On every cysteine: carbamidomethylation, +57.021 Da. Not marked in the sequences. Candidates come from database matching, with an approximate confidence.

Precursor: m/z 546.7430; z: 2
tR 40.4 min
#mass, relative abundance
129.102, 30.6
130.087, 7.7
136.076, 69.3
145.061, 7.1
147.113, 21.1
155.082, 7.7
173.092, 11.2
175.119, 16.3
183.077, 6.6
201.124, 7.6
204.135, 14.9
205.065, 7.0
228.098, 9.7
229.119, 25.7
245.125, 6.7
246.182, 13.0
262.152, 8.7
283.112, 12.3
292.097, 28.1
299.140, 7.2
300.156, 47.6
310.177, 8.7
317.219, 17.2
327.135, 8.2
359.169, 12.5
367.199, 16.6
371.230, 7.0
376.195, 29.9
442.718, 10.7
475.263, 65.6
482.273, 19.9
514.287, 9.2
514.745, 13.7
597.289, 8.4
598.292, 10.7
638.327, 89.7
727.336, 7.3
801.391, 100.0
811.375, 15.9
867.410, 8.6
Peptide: SGM(+15.99)YYVNSR - 99%
Mods: oxidation on M3 | Calculated mass: 1091.4706 Da | Precursor mass error: +0.8 ppm | Intensity explained: 58% | Protein: Small ribosomal subunit protein uS2 (rpsB, Q8RIH7)
Peak assignments:
immonium Y 136.076
b2 145.061
y1 175.119
GM(+15.99) internal 205.065
b3-CH4SO 228.098
y2-NH3 245.125
y2 262.152
b3 292.097
YY-CO internal 299.140
YY internal 327.135
y3-NH3 359.169
y3 376.195
y4 475.263
precursor-CH4SO(2+) 514.745
y5 638.327
y6 801.391

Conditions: In terms of species, the sample is from Fusobacterium nucleatum subsp. nucleatum ATCC 23726. Sample conditions: strain: ATCC 23726; material: cells; genome: NZ_CP028109.1. The proteins underwent trypsin digestion. Data were collected with HCD fragmentation on Orbitrap Fusion.